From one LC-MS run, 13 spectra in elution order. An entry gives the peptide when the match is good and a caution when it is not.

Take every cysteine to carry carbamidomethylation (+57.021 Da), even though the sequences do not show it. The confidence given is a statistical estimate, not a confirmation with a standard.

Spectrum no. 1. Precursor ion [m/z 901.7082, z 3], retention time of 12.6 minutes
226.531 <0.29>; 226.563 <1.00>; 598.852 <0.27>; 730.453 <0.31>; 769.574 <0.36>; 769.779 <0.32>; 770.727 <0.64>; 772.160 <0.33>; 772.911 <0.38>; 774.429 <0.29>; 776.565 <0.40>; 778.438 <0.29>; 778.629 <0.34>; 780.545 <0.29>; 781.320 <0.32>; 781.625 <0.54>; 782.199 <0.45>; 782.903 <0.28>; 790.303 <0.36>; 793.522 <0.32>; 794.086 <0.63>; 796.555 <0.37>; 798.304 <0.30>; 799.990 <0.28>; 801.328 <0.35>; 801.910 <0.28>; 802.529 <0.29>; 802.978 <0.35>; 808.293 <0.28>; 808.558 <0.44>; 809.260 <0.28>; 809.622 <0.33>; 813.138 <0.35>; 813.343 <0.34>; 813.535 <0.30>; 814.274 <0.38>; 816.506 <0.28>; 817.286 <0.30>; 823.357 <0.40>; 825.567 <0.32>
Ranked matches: unassigned

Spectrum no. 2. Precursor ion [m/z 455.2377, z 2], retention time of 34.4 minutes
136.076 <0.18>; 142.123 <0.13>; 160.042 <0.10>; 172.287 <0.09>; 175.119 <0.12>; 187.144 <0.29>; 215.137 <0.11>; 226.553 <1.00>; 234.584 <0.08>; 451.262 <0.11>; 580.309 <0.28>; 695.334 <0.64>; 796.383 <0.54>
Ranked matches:
1. LTDEYLR	medium, 75%
2. ITDEIYR	very low, 15%
The evidence is split between these peptides.
Fragment annotation for the leading candidate:
695.334 → y5
796.383 → y6
187.144 → a2
580.309 → y4
136.076 → Imm-Y
175.119 → y1
451.262 → y3
215.137 → b2

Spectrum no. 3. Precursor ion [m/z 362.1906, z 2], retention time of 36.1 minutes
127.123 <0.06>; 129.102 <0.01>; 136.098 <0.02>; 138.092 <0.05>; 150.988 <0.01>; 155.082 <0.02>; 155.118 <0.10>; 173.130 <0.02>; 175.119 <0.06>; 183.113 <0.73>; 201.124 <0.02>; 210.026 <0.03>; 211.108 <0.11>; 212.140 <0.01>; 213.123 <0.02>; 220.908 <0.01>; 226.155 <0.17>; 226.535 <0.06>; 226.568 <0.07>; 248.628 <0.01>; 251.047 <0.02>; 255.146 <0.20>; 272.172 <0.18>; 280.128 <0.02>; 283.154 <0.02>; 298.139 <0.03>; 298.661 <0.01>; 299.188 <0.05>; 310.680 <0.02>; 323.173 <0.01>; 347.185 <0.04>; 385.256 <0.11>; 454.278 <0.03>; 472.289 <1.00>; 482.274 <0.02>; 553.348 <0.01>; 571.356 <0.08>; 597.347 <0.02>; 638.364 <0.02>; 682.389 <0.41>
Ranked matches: unidentified

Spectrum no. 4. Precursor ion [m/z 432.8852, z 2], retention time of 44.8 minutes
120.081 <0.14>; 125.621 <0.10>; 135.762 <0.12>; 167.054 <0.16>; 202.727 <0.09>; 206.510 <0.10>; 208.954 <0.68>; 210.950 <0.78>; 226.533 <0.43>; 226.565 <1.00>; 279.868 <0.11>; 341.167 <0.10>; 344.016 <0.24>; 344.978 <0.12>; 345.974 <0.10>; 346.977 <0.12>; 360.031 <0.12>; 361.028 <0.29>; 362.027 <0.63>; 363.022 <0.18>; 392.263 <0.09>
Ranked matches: no confident match

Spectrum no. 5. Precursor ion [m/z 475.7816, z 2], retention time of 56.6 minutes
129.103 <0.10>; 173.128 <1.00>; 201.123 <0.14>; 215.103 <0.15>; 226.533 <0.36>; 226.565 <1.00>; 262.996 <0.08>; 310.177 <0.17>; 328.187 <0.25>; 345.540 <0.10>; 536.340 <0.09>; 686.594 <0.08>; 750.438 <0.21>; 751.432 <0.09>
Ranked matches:
1. TVDVLLYK	medium, 70%
2. anything else	very low, 30%
Fragment annotation:
173.128 → a2
328.187 → int(DVL)
750.438 → y6
310.177 → y2
215.103 → int(VD)
201.123 → b2
129.103 → y1-H2O
536.340 → y4

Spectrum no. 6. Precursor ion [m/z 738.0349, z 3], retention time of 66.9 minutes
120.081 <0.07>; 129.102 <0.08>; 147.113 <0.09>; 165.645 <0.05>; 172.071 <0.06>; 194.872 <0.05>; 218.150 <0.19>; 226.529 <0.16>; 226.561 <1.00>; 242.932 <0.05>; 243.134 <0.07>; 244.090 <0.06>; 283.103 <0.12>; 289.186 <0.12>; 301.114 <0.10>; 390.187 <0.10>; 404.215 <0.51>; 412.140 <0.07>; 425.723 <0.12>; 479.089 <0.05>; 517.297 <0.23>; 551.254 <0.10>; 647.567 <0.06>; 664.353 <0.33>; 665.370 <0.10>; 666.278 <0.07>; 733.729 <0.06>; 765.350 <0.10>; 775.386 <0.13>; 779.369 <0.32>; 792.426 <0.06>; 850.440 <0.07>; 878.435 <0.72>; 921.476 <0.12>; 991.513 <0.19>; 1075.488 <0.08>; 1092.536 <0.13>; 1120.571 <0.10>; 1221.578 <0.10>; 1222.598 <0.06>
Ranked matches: no confident match
Several fragments fit a peptide of similar m/z: LGEHNIDVLEGNEQFINAAK, 3+, precursor 737.70. Ions: y1 147.113, y2 218.150, y3 289.186, b5 551.254, b7 779.369, b8 878.435, b10 1120.571

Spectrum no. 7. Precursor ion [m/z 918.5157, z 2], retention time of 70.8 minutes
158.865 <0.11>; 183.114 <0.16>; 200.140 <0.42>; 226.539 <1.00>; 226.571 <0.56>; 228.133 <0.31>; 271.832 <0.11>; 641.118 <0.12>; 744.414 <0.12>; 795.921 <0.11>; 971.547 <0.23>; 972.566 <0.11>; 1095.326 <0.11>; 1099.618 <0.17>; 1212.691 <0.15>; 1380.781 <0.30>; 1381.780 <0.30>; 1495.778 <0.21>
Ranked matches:
1. QVIDPAIQVQGDNVVIK	fairly high, 90%
Fragment annotation:
200.140 → a2
228.133 → b2
1381.780 → y13 iso1
1380.781 → y13
971.547 → y9
1212.691 → y11

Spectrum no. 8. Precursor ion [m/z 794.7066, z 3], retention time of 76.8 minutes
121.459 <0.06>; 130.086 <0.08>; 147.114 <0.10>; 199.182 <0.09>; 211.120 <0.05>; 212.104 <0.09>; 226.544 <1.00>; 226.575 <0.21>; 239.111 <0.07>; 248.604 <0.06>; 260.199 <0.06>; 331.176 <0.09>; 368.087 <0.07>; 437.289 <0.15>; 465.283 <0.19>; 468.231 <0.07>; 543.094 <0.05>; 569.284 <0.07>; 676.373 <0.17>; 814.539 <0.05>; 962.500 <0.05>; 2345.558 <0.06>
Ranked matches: no reliable match

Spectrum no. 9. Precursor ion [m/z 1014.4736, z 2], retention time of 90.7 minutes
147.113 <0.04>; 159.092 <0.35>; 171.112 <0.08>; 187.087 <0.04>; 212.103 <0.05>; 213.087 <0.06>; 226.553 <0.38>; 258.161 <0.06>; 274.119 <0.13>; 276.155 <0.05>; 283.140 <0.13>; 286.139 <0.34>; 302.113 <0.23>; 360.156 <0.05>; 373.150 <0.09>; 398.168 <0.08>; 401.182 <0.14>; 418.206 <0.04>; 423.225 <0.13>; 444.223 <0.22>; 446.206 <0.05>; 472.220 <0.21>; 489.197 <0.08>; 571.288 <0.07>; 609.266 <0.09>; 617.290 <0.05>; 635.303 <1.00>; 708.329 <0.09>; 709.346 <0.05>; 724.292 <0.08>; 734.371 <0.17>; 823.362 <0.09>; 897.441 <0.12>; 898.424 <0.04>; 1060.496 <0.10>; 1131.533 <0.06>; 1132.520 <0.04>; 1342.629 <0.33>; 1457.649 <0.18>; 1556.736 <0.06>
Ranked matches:
1. VADWVDPNAYYVPDFEK	high, 99%
Fragment annotation:
635.303 → y5
159.092 → Imm-W
286.139 → b3
1342.629 → y11
302.113 → int(DW)
444.223 → a4
472.220 → b4
1457.649 → y12
734.371 → y6
401.182 → int(DWV)
423.225 → y3
274.119 → int(DW-CO)
283.140 → int(PNA)
897.441 → y7
1060.496 → y8
373.150 → int(ADW)
609.266 → int(PNAYY)
398.168 → int(AYY)
489.197 → int(PDFE)
171.112 → b2
571.288 → b5
1131.533 → y9
213.087 → int(DP)
1556.736 → y13
360.156 → int(PDF)
212.103 → int(PN)
446.206 → int(PNAY)
276.155 → y2
617.290 → y5-H2O
147.113 → y1

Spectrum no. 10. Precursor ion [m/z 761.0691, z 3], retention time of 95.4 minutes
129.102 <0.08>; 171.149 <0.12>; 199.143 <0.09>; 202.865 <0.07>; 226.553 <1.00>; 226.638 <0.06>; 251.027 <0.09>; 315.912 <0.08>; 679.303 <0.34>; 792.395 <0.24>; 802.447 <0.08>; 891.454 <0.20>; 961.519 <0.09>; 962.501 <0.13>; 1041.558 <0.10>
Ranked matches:
1. VVVGTFQALSGPYAVIGQEMSK	fairly high, 90%
Fragment annotation:
679.303 → y6
792.395 → y7
891.454 → y8
962.501 → y9
171.149 → a2
1041.558 → b11-H2O
199.143 → b2
802.447 → b8
129.102 → y1-H2O

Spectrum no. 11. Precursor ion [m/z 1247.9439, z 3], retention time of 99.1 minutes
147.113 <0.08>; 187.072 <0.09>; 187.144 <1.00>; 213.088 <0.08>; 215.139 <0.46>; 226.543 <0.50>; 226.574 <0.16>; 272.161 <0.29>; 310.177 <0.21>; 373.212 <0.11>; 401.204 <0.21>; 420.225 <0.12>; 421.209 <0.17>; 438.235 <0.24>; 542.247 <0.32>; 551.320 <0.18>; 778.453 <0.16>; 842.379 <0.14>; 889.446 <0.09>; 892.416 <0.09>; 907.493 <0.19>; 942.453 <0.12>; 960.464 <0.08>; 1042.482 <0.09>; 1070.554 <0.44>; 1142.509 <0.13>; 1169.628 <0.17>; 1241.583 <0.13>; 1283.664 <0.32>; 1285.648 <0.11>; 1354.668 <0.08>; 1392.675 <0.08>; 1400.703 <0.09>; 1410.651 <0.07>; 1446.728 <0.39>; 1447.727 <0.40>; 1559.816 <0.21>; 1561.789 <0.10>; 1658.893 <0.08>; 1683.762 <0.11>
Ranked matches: unknown

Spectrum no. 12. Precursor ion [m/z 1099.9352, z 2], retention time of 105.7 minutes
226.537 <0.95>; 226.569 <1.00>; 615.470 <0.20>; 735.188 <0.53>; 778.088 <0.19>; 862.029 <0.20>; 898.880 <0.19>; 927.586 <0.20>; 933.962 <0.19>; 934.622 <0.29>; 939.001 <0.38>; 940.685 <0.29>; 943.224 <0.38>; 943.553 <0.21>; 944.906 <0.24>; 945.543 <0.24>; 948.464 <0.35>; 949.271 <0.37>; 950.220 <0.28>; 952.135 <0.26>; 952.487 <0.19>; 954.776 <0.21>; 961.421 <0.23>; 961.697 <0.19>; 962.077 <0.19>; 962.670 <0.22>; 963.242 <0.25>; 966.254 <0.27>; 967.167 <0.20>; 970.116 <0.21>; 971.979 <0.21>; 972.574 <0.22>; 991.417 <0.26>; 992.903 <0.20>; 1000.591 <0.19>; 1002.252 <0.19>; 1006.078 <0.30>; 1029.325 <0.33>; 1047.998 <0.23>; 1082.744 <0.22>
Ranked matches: unidentified

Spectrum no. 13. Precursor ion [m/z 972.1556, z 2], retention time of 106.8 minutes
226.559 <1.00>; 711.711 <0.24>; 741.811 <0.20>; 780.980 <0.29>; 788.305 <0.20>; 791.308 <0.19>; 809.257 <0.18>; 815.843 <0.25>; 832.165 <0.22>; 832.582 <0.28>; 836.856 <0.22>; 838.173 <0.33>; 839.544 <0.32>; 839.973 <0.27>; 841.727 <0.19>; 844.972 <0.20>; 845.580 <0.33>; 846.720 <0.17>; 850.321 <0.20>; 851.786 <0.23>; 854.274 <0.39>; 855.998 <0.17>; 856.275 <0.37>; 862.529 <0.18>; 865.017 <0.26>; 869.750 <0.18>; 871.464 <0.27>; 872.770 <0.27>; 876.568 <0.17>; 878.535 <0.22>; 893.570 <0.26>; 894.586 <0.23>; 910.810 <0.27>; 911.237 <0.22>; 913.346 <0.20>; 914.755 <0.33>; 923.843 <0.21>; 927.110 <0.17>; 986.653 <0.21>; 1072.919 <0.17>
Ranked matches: not identified

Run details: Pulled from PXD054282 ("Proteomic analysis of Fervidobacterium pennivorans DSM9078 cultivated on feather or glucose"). Species sampled: Fervidobacterium pennivorans DSM 9078. Conditions of this sample: strain: DSM 9078; genome: CP003260. The digestion used trypsin. The peptides were measured on Orbitrap Exploris 480.